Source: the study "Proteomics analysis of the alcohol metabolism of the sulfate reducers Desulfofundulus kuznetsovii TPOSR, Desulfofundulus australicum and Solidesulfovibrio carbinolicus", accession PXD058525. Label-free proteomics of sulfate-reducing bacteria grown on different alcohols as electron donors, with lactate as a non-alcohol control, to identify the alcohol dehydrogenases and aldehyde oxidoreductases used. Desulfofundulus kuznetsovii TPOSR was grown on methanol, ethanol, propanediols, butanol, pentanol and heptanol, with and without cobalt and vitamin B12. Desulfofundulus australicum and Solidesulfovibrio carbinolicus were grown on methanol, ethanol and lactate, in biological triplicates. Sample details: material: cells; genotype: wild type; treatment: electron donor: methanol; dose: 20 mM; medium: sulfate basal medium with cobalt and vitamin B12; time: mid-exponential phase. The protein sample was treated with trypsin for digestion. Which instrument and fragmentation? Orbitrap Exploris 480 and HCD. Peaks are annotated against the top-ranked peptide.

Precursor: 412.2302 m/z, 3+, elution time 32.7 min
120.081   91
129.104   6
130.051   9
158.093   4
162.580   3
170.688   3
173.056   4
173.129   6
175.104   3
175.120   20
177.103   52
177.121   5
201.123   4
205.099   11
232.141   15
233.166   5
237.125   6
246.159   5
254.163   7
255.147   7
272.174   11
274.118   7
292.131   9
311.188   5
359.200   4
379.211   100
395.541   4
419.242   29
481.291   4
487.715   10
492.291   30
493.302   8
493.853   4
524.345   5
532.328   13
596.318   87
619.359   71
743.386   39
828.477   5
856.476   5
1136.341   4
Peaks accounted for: 175.120 y1+ +R; 232.141 y2+ +G; 379.211 y3+ +F; 492.291 y4+ +I; 254.163 b2+ +RP; 311.188 b3+ +G; 481.291 b5+ +IG; 596.318 b6+ +D; 743.386 b7+ +F; 856.476 b8+ +I; 158.093 y1-NH3+; 828.477 a8+; 173.056 internal-GD; 177.103 internal-FG-CO; 205.099 internal-FG; 120.081 imm F
Ranking:
- RPGIGDFIFGR (very high)
Elemental formula: C57H87N17O14 | Calculated mass: 1233.6618 Da | Mass error: +5.6 ppm | Explained intensity: 67% | Cleavages seen: 8 of 10 | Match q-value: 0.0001 | From protein: histidine kinase (C3Y92_15545, A0A4P6HNC5) | Residues: 147-157 | Precursor neutral mass: 1233.669 Da